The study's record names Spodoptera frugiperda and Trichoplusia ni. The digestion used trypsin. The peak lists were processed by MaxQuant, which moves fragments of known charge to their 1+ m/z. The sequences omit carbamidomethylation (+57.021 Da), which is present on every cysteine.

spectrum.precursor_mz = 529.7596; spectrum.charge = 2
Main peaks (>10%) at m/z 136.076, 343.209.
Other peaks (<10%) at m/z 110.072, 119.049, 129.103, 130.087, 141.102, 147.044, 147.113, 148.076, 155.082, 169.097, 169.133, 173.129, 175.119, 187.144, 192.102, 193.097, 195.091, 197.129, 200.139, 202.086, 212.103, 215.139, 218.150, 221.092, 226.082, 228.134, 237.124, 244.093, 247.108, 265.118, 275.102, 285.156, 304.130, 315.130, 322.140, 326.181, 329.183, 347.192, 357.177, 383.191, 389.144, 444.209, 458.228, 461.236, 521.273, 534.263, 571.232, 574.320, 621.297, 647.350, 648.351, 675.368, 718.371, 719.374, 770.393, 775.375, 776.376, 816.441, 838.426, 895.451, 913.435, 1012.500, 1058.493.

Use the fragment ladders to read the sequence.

The precursor has m/z 529.7596 and charge 2+, which gives a neutral mass of 1057.505 Da.

The y series goes from the C-terminus, and its starting value is water plus a proton (19.018):
y1 147.113: +128.095 = K
y2 218.150: +71.037 = A
y3 347.192: +129.042 = E
y4 461.236: +114.044 = N
y5 574.320: +113.084 = L/I
y6 675.368: +101.048 = T
y7 838.426: +163.058 = Y
y8 895.451: +57.025 = G
Beyond the last y ion, up to the whole peptide (MH+): 163.06 = Y

Peptide: YGYTLNEAK | calculated mass: 1057.508 Da. The steps do not tell L from I, so the letters chosen there are not shown by the ladders.

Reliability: confident, 99%
Labelled peaks:
immonium Y 136.076
y6 675.368
int(YT) 265.118
y4 461.236
int(YT-H2O) 247.108
b2 221.092
y8 895.451
a2 193.097
y2 218.150
y5 574.320
y1-H2O 129.103
y3-H2O 329.183
int(TL) 215.139
int(NE) 244.093
y1 147.113
y7 838.426
int(GYT) 322.140
y3 347.192
int(NEA) 315.130
y4-NH3 444.209
y1-NH3 130.087
int(TLNE) 458.228
int(GYT-H2O) 304.130
int(LN) 228.134
int(LNE) 357.177
int(TL-H2O) 197.129
int(TL-CO) 187.144
int(NE-H2O) 226.082
y2-H2O 200.139
int(YT-CO) 237.124